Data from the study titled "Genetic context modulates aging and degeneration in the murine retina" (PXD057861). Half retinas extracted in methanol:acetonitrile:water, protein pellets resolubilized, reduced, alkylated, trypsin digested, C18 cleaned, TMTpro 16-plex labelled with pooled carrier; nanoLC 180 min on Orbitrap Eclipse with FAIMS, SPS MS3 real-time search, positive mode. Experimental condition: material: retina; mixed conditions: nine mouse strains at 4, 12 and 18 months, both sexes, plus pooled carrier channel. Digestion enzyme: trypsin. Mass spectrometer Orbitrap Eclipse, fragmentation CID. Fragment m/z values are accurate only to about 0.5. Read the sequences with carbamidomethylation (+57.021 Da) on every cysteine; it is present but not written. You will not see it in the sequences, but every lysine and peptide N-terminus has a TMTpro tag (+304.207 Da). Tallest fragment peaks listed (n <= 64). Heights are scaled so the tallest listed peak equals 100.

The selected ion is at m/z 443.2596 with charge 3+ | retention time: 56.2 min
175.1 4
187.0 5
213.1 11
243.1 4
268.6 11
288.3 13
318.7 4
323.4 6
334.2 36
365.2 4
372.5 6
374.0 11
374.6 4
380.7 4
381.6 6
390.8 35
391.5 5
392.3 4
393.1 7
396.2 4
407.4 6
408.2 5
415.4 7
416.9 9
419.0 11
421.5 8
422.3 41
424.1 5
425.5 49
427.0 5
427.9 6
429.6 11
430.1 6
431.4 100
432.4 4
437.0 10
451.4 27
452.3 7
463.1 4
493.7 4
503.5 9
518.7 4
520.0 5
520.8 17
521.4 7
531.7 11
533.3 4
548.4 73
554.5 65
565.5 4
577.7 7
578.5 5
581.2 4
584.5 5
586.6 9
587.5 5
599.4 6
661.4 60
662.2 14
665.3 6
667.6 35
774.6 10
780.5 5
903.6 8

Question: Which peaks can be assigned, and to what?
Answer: y1 +R = 175.1, y2 +I = 288.3, y3 +H = 425.5, y3^2 = 213.1, y4 +E = 554.5, y5 +L = 667.6, y6 +L = 780.5, y6^2 = 390.8, b3 +GGE = 548.4, b4 +L = 661.4, b5 +L = 774.6, b6 +E = 903.6, b7^2 +H = 520.8, b8^2 +I = 577.7, y3-H2O = 407.4, y5^2 or a1 = 334.2, b4+i = 662.2

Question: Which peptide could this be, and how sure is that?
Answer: GGELLEHIR, probability 99%

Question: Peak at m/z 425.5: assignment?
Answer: m/z 425.5 = y3; the last 3 residues (HIR), charge 1+.